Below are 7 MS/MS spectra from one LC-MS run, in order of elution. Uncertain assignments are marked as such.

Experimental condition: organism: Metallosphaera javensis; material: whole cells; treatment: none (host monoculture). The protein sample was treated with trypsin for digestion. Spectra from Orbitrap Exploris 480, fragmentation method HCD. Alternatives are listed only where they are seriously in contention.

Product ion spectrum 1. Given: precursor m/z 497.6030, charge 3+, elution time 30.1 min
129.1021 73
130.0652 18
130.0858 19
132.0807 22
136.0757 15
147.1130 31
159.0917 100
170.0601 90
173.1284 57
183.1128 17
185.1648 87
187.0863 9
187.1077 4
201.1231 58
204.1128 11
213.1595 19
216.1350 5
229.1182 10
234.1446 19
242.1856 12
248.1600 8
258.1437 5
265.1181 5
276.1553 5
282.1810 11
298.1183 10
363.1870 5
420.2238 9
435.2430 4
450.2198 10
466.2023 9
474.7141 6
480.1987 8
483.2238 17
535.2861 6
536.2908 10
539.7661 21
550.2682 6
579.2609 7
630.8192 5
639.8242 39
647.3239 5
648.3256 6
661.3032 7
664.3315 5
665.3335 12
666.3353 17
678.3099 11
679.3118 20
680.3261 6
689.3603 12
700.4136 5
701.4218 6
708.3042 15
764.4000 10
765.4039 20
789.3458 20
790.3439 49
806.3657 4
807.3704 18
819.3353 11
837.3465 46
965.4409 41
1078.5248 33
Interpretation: no peptide assigned

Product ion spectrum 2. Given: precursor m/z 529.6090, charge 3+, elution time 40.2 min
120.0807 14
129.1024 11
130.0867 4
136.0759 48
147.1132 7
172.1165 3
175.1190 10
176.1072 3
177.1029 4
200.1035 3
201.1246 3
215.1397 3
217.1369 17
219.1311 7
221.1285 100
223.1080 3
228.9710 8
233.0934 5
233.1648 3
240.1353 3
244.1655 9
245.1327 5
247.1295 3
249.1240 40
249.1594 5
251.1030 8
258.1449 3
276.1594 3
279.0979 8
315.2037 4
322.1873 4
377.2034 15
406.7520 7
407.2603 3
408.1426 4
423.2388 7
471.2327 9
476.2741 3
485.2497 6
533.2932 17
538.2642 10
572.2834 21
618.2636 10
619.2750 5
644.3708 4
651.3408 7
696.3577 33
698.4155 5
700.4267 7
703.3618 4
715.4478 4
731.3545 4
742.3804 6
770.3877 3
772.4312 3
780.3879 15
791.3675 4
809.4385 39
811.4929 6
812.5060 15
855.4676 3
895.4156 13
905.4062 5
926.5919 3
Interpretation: RAGADM(+15.99)ILTYYAPK with an M+1 precursor (more likely than not, 75%)
Peak labels: y1 = 147.1132, y2 = 244.1655, y3 = 315.2037, y6 = 742.3804, y7 = 855.4676, b5 = 471.2327, b6 = 618.2636, b7 = 731.3545, y1-18 = 129.1024, y1-17 = 130.0867, a7 = 703.3618, imm. Y = 136.0759

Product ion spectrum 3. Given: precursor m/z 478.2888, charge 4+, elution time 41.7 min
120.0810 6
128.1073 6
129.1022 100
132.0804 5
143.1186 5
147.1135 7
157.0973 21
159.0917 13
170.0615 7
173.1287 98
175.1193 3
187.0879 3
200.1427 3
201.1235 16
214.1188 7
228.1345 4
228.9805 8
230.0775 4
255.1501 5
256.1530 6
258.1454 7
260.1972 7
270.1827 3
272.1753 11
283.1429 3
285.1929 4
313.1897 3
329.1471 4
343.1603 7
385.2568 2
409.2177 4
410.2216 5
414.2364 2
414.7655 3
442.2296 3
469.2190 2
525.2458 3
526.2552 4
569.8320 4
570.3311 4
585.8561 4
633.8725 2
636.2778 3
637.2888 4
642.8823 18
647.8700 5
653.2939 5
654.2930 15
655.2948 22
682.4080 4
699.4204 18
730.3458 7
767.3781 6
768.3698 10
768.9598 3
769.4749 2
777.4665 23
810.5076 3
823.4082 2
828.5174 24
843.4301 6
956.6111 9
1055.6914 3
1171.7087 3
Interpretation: TVGVGVINDVKPSK(+14.02)IEIK (more likely than not, 65%); else TVGVGVINDVKPSKIE(+14.02)IK (less likely, 20%)
Positional isomers that this scan does not fully resolve.
Peak labels (first sequence): y1 = 147.1135, y2 = 260.1972, y7 = 828.5174, y7^2+ = 414.7655, y8 = 956.6111, y9 = 1055.6914, y10^2+ = 585.8561, y11^2+ = 642.8823, y12^2+ = 699.4204, y14^2+ = 777.4665, b2 = 201.1235, b3 = 258.1454, b5 = 414.2364, y1-18 = 129.1022, y7-18 = 810.5076, y11-18^2+ = 633.8725, y14-17^2+ = 768.9598, a2 = 173.1287, internal VG = 157.0973, internal GVG = 214.1188, internal IN = 228.1345, internal ND = 230.0775, internal GVI = 270.1827, internal KPS = 313.1897, internal NDV = 329.1471, internal IND = 343.1603, internal VIND = 442.2296

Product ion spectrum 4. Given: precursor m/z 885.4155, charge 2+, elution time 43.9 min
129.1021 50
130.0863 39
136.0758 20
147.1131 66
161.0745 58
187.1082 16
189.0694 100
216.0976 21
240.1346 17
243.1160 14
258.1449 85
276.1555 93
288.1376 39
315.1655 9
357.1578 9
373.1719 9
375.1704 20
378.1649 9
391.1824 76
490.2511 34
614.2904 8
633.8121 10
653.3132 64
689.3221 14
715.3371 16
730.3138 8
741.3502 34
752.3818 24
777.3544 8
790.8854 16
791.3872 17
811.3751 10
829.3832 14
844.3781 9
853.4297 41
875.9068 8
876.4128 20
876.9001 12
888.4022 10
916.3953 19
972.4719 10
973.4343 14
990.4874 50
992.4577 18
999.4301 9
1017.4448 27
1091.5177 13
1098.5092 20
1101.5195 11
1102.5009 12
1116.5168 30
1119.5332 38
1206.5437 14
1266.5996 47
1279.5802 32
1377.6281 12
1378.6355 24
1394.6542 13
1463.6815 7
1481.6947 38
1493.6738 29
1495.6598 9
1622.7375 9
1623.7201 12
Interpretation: GMVSQFEHTVYVDEK with an M+1 precursor (almost certain, 99%)
Calculated monoisotopic mass: 1767.8138 Da
Peak labels: y1 = 147.1131, y2 = 276.1555, y3 = 391.1824, y4 = 490.2511, y5 = 653.3132, y6 = 752.3818, y7 = 853.4297, y8 = 990.4874, y9 = 1119.5332, y10 = 1266.5996, y11 = 1394.6542, y12 = 1481.6947, y12^2+ = 741.3502, y13^2+ = 790.8854, b2 = 189.0694, b3 = 288.1376, b4 = 375.1704, b8 = 916.3953, b9 = 1017.4448, b10 = 1116.5168, b11 = 1279.5802, b12 = 1378.6355, b13 = 1493.6738, y1-18 = 129.1021, y1-17 = 130.0863, y2-18 = 258.1449, y3-18 = 373.1719, y8-18 = 972.4719, y9-18 = 1101.5195, y9-17 = 1102.5009, y11-17 = 1377.6281, y11-17^2+ = 689.3221, y12-18 = 1463.6815, b4-18 = 357.1578, b9-18 = 999.4301, b10-18 = 1098.5092, a2 = 161.0745, a8 = 888.4022, prec-18^2+ = 875.9068, internal VS = 187.1082, internal SQ = 216.0976, internal VSQ = 315.1655, internal YVD = 378.1649, imm. Y = 136.0758, y13^2+ 13C = 791.3872, prec-18^2+ 13C = 876.4128

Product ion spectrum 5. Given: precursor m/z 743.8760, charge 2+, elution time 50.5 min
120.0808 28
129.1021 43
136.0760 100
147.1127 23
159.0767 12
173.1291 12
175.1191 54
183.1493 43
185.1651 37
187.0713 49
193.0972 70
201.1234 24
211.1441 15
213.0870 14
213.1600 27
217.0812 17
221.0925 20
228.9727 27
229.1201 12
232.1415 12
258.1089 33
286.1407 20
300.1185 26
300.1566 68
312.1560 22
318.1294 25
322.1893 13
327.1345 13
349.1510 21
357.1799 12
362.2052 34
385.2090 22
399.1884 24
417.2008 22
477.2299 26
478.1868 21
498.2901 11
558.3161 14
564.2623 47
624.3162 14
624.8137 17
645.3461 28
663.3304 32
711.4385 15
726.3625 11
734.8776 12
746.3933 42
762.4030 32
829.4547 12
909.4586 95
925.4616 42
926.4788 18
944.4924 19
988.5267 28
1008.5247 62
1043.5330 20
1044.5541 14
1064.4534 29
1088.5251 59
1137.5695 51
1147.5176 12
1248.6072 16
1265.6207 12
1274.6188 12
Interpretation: GELVYYVVSDGSAK (almost certain, 99%)
Calculated monoisotopic mass: 1485.7351 Da
Peak labels: y1 = 147.1127, y4 = 362.2052, y5 = 477.2299, y6 = 564.2623, y7 = 663.3304, y8 = 762.4030, y9 = 925.4616, y10 = 1088.5251, b2 = 187.0713, b3 = 300.1566, y1-18 = 129.1021, y2-17 = 201.1234, a2 = 159.0767, imm. Y = 136.0760

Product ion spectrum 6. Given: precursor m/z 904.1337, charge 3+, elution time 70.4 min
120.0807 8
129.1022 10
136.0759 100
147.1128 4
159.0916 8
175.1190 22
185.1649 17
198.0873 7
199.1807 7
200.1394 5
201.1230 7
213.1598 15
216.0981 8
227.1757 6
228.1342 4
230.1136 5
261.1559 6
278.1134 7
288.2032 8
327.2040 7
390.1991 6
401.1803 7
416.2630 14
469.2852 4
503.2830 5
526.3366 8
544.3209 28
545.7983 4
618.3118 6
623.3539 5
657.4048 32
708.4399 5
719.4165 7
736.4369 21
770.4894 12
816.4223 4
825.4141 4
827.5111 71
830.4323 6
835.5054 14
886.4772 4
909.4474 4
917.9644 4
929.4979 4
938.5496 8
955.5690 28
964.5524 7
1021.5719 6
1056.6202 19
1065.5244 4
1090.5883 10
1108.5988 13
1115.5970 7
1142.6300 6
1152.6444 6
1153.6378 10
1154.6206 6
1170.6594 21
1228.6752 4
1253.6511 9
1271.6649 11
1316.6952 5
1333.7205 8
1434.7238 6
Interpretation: VLVNM(+15.99)N(+0.98)LVEGQYYNTQGLLQQLR (about even, 45%); else VLVN(+0.98)M(+15.99)NLVEGQYYNTQGLLQQLR (less likely, 35%); else VLVNM(+15.99)NLVEGQ(+0.98)YYNTQGLLQQLR (less likely, 10%)
Peak labels (first sequence): y1 = 175.1190, y2 = 288.2032, y3 = 416.2630, y4 = 544.3209, y5 = 657.4048, y6 = 770.4894, y7 = 827.5111, y8 = 955.5690, y9 = 1056.6202, y10 = 1170.6594, y11 = 1333.7205, b2 = 213.1598, y8-17 = 938.5496, y10-18 = 1152.6444, y10-17 = 1153.6378, y11-17 = 1316.6952, a2 = 185.1649, internal NT-18 = 198.0873, internal LL-28 = 199.1807, internal NT = 216.0981, internal LL = 227.1757, internal TQ = 230.1136, internal YN = 278.1134, internal LVN = 327.2040, internal NTQG = 401.1803, imm. Y = 136.0759

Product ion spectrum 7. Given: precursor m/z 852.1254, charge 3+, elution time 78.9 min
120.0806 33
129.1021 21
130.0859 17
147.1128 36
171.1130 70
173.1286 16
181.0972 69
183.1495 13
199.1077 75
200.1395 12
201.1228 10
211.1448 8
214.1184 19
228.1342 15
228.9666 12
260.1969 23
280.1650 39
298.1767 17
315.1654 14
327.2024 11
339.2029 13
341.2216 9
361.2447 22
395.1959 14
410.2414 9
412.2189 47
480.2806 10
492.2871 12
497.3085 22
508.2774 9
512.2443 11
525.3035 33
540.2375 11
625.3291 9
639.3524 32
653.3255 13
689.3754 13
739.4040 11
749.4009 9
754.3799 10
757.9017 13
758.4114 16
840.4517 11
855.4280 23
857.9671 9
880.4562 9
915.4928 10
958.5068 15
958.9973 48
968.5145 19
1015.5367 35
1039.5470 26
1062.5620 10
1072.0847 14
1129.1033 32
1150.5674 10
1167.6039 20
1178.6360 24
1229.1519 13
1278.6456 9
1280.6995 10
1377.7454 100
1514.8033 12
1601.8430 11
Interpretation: PTVNLLSDLSHPLQAITDFMTIK (almost certain, 99%)
Calculated monoisotopic mass: 2553.3513 Da
Peak labels: y1 = 147.1128, y2 = 260.1969, y3 = 361.2447, y4 = 492.2871, y5 = 639.3524, y6 = 754.3799, y7 = 855.4280, y8 = 968.5145, y9 = 1039.5470, y10 = 1167.6039, y11 = 1280.6995, y12 = 1377.7454, y12^2+ = 689.3754, y13 = 1514.8033, y13^2+ = 757.9017, y14 = 1601.8430, y15^2+ = 857.9671, y17^2+ = 958.9973, y18^2+ = 1015.5367, y19^2+ = 1072.0847, y20^2+ = 1129.1033, y21^2+ = 1178.6360, y22^2+ = 1229.1519, b2 = 199.1077, b3 = 298.1767, b4 = 412.2189, b5 = 525.3035, b8 = 840.4517, b14^2+ = 758.4114, b18^2+ = 958.5068, y1-18 = 129.1021, y1-17 = 130.0859, y10-17 = 1150.5674, b2-18 = 181.0972, b3-18 = 280.1650, b4-17 = 395.1959, b5-17 = 508.2774, b14-18^2+ = 749.4009, a2 = 171.1130, a5 = 497.3085, internal TV-28 = 173.1286, internal PL-28 = 183.1495, internal NL-28 = 200.1395, internal TV = 201.1228, internal PL = 211.1448, internal VN = 214.1184, internal NL = 228.1342, internal TVN = 315.1654, internal VNL = 327.2024, internal PLQ = 339.2029, internal PLQA = 410.2414, imm. F = 120.0806